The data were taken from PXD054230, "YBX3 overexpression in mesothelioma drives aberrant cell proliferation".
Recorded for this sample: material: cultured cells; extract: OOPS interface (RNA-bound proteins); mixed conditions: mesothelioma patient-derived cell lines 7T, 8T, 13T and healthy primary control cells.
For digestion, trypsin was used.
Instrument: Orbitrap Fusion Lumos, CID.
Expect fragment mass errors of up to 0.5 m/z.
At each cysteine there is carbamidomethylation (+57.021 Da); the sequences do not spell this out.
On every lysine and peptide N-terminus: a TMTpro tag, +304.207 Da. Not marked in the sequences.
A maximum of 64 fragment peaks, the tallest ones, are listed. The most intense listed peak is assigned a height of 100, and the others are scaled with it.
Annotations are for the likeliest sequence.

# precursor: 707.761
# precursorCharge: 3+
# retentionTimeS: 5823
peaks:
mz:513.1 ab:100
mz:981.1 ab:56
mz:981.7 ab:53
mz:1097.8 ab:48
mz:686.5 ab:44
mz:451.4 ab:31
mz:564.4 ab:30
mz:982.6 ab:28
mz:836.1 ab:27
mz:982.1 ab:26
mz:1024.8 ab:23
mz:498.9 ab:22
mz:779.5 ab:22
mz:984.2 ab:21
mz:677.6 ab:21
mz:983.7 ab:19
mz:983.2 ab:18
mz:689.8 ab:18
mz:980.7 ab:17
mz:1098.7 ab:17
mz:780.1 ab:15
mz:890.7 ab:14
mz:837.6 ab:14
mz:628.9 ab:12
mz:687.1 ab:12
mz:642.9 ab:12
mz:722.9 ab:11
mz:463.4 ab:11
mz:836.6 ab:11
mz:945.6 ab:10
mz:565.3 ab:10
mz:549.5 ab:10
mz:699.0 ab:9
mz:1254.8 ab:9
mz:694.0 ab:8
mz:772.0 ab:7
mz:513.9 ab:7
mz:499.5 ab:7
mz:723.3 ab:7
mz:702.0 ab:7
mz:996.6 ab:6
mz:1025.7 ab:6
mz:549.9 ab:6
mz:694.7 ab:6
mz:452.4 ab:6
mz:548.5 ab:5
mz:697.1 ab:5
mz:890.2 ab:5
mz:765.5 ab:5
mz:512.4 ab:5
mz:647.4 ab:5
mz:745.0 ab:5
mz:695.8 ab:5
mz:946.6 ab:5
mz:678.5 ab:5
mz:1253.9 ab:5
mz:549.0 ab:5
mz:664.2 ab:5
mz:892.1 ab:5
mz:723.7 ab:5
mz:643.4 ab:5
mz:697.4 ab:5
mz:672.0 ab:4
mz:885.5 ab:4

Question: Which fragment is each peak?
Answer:
* 451.4 = y1 +K
* 564.4 = y2 +I
* 677.6 = y3 +I
* 837.6 = y4 +C
* 1097.8 = y6 +PY
* 549.5 = y6++
* 1253.9 = y8 +GV
* 463.4 = b3++ +KMG
* 1024.8 = b4 +V
* 513.1 = b4++
* 642.9 = b6++ +PY
* 722.9 = b7++ +C
* 779.5 = b8++ +I
* 836.1 = b9++ +I
* 452.4 = y1 isotope
* 565.3 = y2 isotope
* 678.5 = y3 isotope
* 1025.7 = b4 isotope
* 1098.7 = y6 isotope

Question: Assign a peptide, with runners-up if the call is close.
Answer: KMGVPYCIIK, very high

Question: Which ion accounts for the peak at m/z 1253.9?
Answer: The peak at m/z 1253.9 is assigned to y8, which represents the last 8 residues (GVPYCIIK), charge 1+.

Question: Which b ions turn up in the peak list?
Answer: b3, b4, b6, b7, b8 and b9.

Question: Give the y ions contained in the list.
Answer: y1, y2, y3, y4, y6 and y8.